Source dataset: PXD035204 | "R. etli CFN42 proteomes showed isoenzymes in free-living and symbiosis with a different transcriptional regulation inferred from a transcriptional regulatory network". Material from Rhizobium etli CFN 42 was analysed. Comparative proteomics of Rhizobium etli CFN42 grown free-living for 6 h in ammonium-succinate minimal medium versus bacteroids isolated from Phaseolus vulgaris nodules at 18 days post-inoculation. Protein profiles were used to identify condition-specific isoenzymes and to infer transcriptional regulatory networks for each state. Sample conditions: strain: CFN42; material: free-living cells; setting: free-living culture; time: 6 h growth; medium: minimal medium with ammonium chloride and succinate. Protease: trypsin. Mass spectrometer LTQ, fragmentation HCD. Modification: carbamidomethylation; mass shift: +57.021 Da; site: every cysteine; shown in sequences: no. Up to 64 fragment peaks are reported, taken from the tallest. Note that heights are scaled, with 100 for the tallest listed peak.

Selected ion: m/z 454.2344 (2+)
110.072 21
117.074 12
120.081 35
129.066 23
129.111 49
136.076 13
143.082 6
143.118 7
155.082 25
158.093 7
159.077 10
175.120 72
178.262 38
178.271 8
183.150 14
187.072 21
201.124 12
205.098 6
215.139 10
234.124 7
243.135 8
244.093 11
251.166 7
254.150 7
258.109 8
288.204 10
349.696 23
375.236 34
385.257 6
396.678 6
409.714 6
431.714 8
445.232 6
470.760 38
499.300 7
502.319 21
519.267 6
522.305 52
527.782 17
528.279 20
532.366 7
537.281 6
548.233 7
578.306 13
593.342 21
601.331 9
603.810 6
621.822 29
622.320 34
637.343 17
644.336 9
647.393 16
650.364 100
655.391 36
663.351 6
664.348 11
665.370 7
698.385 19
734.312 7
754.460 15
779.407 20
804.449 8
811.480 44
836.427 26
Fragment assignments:
y1 +R: 175.120
y2 +L: 288.204
y3 +S: 375.236
y4 +F: 522.305
y5 +A: 593.342
y6 +G: 650.364
y7 +E: 779.407
y8 +G: 836.427
b2 +AG: 129.066
b3 +E: 258.109
y1-17: 158.093
y8-18(2+): 409.714
precursor-18(2+): 445.232
internal GEG: 244.093
imm(F): 120.081
Suggested sequence: AGEGAFSLR, probability 0.99
Modifications: none; Elemental formula: C39H62N12O13; Mass error: -1.9 ppm; Cleavages seen: 8 of 8; Observed mass: 906.454 Da